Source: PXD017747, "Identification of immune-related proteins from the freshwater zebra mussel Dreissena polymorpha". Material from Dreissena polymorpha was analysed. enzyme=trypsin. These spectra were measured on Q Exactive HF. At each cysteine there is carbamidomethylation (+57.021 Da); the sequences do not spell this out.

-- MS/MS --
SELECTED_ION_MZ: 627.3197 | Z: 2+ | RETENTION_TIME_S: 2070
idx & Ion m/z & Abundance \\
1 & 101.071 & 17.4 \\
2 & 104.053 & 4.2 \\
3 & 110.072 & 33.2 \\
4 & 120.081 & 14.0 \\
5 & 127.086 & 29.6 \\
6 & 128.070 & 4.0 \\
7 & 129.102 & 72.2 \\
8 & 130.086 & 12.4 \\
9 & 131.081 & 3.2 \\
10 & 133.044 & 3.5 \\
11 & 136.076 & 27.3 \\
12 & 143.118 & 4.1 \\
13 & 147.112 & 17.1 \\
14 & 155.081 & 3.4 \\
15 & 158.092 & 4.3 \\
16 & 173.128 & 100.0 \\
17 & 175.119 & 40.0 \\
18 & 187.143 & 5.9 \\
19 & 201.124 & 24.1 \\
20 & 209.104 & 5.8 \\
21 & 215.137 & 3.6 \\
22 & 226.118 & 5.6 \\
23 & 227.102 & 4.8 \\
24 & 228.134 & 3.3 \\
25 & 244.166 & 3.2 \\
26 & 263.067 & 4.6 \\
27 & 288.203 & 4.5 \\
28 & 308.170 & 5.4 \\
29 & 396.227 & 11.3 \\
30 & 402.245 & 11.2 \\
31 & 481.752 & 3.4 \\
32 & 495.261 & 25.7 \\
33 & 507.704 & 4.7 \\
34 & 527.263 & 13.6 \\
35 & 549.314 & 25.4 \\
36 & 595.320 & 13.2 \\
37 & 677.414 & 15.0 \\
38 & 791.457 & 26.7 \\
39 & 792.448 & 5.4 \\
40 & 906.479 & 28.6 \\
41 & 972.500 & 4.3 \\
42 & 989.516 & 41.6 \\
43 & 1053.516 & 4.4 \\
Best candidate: SIM[+15.9949]DNKFNIR - secure
Modified residues: oxidation on M3
Mass error: +1.1 ppm
Bond coverage: 8 of 9
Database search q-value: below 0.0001
Neutral mass: 1252.625 Da
Fragment annotation: imm(M) = 104.053 | imm(F) = 120.081 | y(1)-17 = 158.092 | a(2) = 173.128 | y(1) = 175.119 | b(2) = 201.124 | NI internal = 228.134 | M[+15.9949]D internal = 263.067 | y(2) = 288.203 | y(6)^2 = 396.227 | y(3) = 402.245 | y(8)-64^2 = 495.261 | y(8)^2 = 527.263 | y(4) = 549.314 | p-64^2 = 595.320 | y(5) = 677.414 | y(6) = 791.457 | y(7) = 906.479 | y(8)-64 = 989.516 | y(8) = 1053.516